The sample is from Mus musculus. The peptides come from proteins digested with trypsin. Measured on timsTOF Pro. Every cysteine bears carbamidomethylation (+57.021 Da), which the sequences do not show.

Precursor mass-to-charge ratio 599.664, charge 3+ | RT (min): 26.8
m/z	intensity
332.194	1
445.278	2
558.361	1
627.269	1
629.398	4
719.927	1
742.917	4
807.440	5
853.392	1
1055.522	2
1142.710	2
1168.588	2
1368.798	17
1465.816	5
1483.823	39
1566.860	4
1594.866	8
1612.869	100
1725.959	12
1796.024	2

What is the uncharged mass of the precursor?
A neutral mass of 1795.970 Da follows from (m/z − 1.00728) × 3.

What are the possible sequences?
(+27.99)-ALESPERPFLAILGGAK
P(correct): 85%
Lower-ranked matches: ALES(+27.99)PERPFLAILGGAK [5%]

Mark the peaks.
  332.194 y4
  445.278 y5
  558.361 y6
  629.398 y7
  1142.710 y11
  1368.798 y13
  1055.522 b9
  1168.588 b10
  1465.816 b13
  1566.860 y15-H2O

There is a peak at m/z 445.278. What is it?
That peak, m/z 445.278, is y5: the last 5 residues (LGGAK), charge 1+.

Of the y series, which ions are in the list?
y4, y5, y6, y7, y11 and y13.